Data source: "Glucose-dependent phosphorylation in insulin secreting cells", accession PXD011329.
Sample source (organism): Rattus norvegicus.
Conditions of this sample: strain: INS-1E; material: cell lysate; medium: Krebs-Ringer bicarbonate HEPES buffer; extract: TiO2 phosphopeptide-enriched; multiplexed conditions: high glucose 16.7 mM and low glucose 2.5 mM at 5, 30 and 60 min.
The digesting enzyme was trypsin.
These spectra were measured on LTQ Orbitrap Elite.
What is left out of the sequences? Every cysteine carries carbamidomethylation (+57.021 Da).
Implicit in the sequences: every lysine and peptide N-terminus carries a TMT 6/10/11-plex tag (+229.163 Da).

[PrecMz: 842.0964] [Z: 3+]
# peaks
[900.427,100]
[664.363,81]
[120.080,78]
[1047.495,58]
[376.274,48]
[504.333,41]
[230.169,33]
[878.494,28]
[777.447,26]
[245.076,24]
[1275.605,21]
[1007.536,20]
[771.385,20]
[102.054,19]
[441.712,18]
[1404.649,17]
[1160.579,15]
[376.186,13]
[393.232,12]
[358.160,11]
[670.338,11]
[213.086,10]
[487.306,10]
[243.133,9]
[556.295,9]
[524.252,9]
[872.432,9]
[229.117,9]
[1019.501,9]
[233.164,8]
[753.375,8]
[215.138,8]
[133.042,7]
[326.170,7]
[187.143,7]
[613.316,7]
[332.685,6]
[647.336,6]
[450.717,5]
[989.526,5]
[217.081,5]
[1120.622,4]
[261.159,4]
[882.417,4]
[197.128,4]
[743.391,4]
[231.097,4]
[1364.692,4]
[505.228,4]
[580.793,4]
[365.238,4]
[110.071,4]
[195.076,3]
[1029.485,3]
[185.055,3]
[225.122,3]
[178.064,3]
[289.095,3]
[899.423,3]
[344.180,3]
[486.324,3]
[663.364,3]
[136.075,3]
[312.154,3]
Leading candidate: YYGGTEFIDELETLCQK (99%)
Calculated mass: 2523.2609 Da
Error: +2.6 ppm
Backbone bonds with an ion: 16 of 16
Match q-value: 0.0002
Neutral mass: 2523.267 Da
Assigned peaks: {"376.274": "y1+", "504.333": "y2+", "664.363": "y3+", "332.685": "y3++", "777.447": "y4+", "878.494": "y5+", "1007.536": "y6+", "1120.622": "y7+", "1364.692": "y9+", "393.232": "b1+", "556.295": "b2+", "613.316": "b3+", "670.338": "b4+", "771.385": "b5+", "900.427": "b6+", "1047.495": "b7+", "1160.579": "b8+", "1275.605": "b9+", "1404.649": "b10+", "486.324": "y2-H2O+", "487.306": "y2-NH3+", "647.336": "y3-NH3+", "989.526": "y6-H2O+", "753.375": "b5-H2O+", "882.417": "b6-H2O+", "1029.485": "b7-H2O+", "365.238": "a1+", "743.391": "a5+", "872.432": "a6+", "1019.501": "a7+", "187.143": "int. TL-CO", "197.128": "int. TL-H2O", "213.086": "int. TE-H2O", "215.138": "int. TL", "217.081": "int. DE-CO", "225.122": "int. EL-H2O", "229.117": "int. ID", "231.097": "int. TE", "233.164": "int. FI-CO", "243.133": "int. EL", "245.076": "int. DE", "261.159": "int. FI", "289.095": "int. CQ", "326.170": "int. LET-H2O", "344.180": "int. LET", "358.160": "int. IDE", "376.186": "int. FID", "505.228": "int. EFID", "102.054": "E immonium", "120.080": "F immonium", "133.042": "C(cam) immonium", "136.075": "Y immonium", "230.169": "cleaved tag"}